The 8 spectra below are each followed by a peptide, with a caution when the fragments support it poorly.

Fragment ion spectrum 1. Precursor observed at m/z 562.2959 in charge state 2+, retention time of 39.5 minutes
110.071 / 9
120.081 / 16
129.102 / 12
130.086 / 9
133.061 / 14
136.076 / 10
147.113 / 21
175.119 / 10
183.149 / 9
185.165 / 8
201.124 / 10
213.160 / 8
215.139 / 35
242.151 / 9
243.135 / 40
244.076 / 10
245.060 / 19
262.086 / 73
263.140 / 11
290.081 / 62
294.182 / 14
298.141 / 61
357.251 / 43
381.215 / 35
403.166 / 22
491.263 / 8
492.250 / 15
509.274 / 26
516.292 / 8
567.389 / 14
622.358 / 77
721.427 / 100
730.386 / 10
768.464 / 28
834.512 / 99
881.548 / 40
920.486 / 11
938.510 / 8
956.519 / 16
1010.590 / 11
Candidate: not identified

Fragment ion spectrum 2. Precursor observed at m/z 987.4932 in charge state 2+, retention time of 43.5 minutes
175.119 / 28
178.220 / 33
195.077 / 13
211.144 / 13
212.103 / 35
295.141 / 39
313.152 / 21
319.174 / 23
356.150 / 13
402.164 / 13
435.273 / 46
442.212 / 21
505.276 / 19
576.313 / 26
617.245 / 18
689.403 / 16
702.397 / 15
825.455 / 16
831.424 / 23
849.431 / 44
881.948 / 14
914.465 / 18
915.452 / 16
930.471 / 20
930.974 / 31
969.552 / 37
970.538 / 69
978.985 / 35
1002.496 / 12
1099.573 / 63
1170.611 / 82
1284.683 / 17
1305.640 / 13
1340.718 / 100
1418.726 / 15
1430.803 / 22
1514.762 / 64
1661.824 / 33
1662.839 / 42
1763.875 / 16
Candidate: unidentified

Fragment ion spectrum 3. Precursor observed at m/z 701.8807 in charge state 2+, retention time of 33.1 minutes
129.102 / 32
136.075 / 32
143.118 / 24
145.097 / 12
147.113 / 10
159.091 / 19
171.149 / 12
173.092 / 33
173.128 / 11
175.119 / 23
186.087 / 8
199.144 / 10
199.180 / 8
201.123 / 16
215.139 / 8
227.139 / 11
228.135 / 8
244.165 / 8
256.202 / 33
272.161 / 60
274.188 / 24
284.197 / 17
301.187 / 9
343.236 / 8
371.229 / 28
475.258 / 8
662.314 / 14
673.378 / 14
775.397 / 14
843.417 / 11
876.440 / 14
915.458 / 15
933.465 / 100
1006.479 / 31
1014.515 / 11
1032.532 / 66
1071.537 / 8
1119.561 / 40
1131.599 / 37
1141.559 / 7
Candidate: TAVVVGTITD(cam)DVR
Posterior probability: 0.35
Next best: TAVVVGTITDD(cam)VR 0.35; something unlisted 0.30
Assigned peaks under the best match:
y8 933.465
y9 1032.532
b3 272.161
y10 1131.599
b2 173.092
b4 371.229
y2 274.188
y1 175.119
y8-H2O 915.458
y5 662.314
y7 876.440
y6 775.397
a2 145.097
internal VV-CO 171.149
y9-H2O 1014.515
internal VV 199.144
a4 343.236
a3 244.165
internal TI 215.139

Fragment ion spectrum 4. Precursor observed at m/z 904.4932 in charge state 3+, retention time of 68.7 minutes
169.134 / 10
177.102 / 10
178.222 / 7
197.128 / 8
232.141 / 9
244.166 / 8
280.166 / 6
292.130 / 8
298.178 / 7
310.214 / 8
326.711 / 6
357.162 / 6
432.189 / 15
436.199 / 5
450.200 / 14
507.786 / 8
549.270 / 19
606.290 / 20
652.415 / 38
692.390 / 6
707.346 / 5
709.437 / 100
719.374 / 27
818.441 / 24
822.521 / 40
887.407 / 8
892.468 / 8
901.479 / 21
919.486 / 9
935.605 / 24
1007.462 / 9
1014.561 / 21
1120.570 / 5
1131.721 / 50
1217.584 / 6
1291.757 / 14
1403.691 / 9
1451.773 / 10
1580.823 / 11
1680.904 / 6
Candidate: (cam)-FSSAVGLVTIVEC(cam)C(cam)PVLLGPPLLGR
Posterior probability: 0.70
Next best: something unlisted 0.30
Assigned peaks:
y7 709.437
y11 1131.721
y8 822.521
y6 652.415
b7 719.374
y9 935.605
b8 818.441
b9-H2O 901.479
b10-H2O 1014.561
b6 606.290
b5 549.270
b4-H2O 432.189
b4 450.200
y12 1291.757
y14 1580.823
a1 177.102
internal PV-CO 169.134
b9 919.486
y2 232.141
internal PV 197.128
b2 292.130
internal PVL 310.214
internal C(cam)PV 357.162
y6++ 326.711

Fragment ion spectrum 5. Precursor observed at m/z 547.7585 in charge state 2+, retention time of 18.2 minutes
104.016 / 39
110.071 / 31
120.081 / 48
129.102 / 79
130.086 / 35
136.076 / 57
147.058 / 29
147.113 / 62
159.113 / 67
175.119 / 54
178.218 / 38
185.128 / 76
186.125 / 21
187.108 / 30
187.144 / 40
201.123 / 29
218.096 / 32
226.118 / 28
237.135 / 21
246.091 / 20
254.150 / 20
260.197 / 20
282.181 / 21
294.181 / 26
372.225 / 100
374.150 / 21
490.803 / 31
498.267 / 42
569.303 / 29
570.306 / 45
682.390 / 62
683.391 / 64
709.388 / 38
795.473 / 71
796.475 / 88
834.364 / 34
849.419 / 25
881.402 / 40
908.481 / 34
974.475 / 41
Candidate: C(pam)AQYWPQK
Posterior probability: 0.35
Next best: something unlisted 0.65
Assigned peaks:
y3 372.225
y1-H2O 129.102
y1 147.113
Y immonium 136.076
y1-NH3 130.086
a2 218.096
a1 147.058
y6 849.419
b3 374.150
b2 246.091

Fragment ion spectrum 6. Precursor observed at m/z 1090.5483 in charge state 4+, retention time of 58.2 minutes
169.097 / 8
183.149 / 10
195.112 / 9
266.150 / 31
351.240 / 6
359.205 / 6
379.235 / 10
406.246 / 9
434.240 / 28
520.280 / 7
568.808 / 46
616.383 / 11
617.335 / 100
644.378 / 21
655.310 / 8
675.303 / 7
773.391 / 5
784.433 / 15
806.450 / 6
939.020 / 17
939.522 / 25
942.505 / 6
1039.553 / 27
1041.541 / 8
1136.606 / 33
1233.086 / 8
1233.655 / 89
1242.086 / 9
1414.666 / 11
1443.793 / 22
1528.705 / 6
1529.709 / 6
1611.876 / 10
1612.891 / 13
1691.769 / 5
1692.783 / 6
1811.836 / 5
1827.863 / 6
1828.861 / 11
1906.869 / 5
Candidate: QYATLDVYN(deam)PFETREPPPAYEPPAPAPLPPPSAPSLQPSR
Posterior probability: 0.30
Next best: QYATLDVYNPFETREPPPAYEPPAPAPLPPPSAPSLQPSR picked at isotope +1 0.05; something unlisted 0.65
Assigned peaks under the best match:
y12++ 617.335
y12 1233.655
y11++ 568.808
y11 1136.606
internal PPA 266.150
internal PPAPA 434.240
y10 1039.553
y19++ M+1 939.522
y14 1443.793
y19++ 939.020
y7 784.433
y16 M+1 1612.891
b15 1828.861
b25-NH3++ 1414.666
y16 1611.876
internal PAPL 379.235
internal PP 195.112
b21++ 1242.086
b21-H2O++ 1233.086
internal PPPAYE 655.310
internal PA 169.097
y10++ 520.280
b6-NH3 675.303
y3 359.205
y9 942.505
y16++ 806.450
b7-H2O 773.391
b15-NH3 1811.836

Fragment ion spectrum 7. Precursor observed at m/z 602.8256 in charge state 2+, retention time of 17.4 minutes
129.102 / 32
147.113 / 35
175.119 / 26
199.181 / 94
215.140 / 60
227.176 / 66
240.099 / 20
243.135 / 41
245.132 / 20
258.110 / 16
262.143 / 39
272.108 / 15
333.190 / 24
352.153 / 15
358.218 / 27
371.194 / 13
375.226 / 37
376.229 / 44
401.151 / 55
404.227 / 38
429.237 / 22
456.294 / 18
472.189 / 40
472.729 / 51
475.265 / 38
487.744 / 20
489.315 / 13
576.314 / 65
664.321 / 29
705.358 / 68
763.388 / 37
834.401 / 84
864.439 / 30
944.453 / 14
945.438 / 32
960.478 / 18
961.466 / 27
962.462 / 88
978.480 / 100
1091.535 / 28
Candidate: LLNTVE(cam)ETTK
Posterior probability: 0.35
Next best: LLNTVEE(cam)TTK 0.35; something unlisted 0.30
Assigned peaks under the best match:
y8 978.480
a2 199.181
b2 227.176
y6 763.388
y1 147.113
y1-H2O 129.102
y7 864.439
y5 664.321
y8-NH3 961.466
y8-H2O 960.478

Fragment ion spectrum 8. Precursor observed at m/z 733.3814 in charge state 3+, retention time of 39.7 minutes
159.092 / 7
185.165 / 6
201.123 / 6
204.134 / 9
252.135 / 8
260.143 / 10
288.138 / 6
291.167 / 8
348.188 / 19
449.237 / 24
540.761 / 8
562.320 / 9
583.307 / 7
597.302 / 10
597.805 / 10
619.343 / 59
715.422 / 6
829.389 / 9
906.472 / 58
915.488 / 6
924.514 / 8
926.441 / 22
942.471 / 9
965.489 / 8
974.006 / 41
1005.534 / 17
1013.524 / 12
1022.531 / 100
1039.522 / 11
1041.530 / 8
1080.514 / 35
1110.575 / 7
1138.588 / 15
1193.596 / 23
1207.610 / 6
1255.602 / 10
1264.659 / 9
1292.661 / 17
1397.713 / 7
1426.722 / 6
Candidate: GPPPARPEYDLVC(pam)IGLTGSGK
Posterior probability: 0.75
Next best: something unlisted 0.25
Assigned peaks:
y19++ 1022.531
y7 619.343
y9 906.472
y18++ 974.006
b10 1080.514
y5 449.237
b11 1193.596
y4 348.188
b12 1292.661
y10 1005.534
y19-H2O++ 1013.524
b11++ M+1 597.805
internal C(pam)I-CO 260.143
b11++ 597.302
y6 562.320
y2 204.134
y3 291.167
b9 965.489
b3 252.135
b10++ 540.761
internal C(pam)I 288.138

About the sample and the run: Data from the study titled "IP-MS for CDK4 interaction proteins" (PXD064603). The sample originates from Homo sapiens. Cleavage enzyme: trypsin. MS instrument: Orbitrap Fusion Lumos | fragmentation: HCD.